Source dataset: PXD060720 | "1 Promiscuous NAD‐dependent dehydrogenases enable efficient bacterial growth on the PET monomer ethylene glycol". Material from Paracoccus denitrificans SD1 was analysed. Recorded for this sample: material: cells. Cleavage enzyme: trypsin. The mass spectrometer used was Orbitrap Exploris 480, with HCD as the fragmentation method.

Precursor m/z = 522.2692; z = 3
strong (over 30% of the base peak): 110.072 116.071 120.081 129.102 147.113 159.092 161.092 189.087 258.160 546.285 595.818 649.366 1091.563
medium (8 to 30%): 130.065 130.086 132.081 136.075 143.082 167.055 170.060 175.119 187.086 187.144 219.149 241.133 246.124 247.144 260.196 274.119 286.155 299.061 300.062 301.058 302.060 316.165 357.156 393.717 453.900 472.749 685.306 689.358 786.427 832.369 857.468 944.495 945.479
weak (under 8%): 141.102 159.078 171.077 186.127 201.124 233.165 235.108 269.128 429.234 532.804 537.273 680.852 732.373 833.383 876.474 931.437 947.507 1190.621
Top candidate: TSWVFSAHGANFLK
Estimated probability: 99%
Modified residues: none
Theoretical neutral mass: 1563.7834 Da
Explained intensity: 71%
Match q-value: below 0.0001
Source protein: dTDP-4-dehydrorhamnose reductase (Pden_2120, A1B3W8)
Protein positions: 145-158
Protein's organism: Paracoccus denitrificans
What each peak is: 110.072 [immonium H]; 120.081 [immonium F]; 129.102 [y1-H2O]; 130.086 [y1-NH3]; 147.113 [y1]; 159.078 [internal SA]; 159.092 [immonium W]; 161.092 [a2]; 171.077 [b2-H2O]; 189.087 [b2]; 219.149 [internal VF-CO]; 235.108 [internal FS]; 246.124 [internal SW-CO]; 247.144 [internal VF]; 258.160 [internal WV-CO]; 260.196 [y2]; 274.119 [internal SW]; 286.155 [internal WV]; 357.156 [b3-H2O]; 393.717 [y7^2]; 429.234 [y8^2]; 472.749 [y9^2]; 546.285 [y10^2]; 595.818 [y11^2]; 649.366 [y6]; 732.373 [y13^2]; 786.427 [y7]; 857.468 [y8]; 944.495 [y9]; 1091.563 [y10]; 1190.621 [y11]